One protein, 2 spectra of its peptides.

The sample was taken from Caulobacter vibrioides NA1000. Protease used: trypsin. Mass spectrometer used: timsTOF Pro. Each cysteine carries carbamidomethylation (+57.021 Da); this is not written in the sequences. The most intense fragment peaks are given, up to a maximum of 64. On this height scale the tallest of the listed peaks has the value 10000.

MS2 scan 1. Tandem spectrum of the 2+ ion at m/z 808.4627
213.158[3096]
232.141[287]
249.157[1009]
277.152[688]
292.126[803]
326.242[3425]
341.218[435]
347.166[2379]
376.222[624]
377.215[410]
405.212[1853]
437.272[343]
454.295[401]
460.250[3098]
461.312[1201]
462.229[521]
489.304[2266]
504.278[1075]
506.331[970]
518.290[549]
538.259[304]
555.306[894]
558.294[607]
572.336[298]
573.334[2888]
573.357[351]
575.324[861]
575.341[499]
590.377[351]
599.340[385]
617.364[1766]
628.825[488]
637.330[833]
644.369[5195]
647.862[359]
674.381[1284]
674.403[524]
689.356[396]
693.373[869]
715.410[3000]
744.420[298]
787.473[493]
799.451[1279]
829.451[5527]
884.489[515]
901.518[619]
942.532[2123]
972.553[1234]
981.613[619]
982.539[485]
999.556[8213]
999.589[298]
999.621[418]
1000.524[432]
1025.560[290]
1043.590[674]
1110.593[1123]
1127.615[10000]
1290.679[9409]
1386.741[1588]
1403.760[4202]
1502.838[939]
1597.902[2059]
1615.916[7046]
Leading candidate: LVIYQGLNAALLDGR
Chance of being right: 99%
Ions assigned:
  213.158 b2
  232.141 y2
  277.152 internal-IY
  292.126 internal-YQ
  326.242 b3
  347.166 y3
  376.222 internal-VIY
  405.212 internal-IYQ
  460.250 y4
  461.312 a4
  489.304 b4
  504.278 internal-VIYQ
  555.306 y11-H2O++
  573.334 y5
  617.364 b5
  637.330 y12-NH3++
  644.369 y6
  674.381 b6
  693.373 y13-H2O++
  715.410 y7
  787.473 b7
  799.451 p-H2O++
  829.451 y8
  884.489 b8-NH3
  901.518 b8
  942.532 y9
  972.553 b9
  982.539 y10-NH3
  999.556 y10
  1025.560 b10-H2O
  1043.590 b10
  1110.593 y11-NH3
  1127.615 y11
  1290.679 y12
  1386.741 y13-NH3
  1403.760 y13
  1502.838 y14
  1615.916 p

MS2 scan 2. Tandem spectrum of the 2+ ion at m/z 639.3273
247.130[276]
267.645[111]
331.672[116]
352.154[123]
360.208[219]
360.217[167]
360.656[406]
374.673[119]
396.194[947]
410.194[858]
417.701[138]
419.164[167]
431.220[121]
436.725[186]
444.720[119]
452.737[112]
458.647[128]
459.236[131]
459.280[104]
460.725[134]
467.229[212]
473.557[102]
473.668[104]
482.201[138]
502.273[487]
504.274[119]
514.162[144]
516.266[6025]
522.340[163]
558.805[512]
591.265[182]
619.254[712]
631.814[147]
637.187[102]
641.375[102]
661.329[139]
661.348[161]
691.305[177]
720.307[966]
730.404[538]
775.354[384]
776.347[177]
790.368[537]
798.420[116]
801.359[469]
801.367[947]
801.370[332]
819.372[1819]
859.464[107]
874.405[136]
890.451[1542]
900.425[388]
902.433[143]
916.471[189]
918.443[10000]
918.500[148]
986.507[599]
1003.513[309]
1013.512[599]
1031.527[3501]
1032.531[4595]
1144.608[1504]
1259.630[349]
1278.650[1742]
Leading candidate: GAESHHTVVLID
Chance of being right: 99%
Ions assigned:
  247.130 y2
  360.217 y3
  360.656 b7++
  410.194 b8++
  459.280 y4
  482.201 b5
  516.266 b10++
  591.265 a6
  619.254 b6
  641.375 y6-H2O
  720.307 b7
  801.367 b8-H2O
  819.372 b8
  890.451 a9
  900.425 b9-H2O
  918.443 b9
  1013.512 b10-H2O
  1031.527 b10
  1144.608 b11

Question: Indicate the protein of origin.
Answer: Vitamin B12 receptor (CCNA_01826, A0A0H3C7I0).

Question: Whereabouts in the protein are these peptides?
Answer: GAESHHTVVLID (106-117), LVIYQGLNAALLDGR (276-290).

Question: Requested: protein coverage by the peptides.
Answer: 27 of its 650 residues (4%).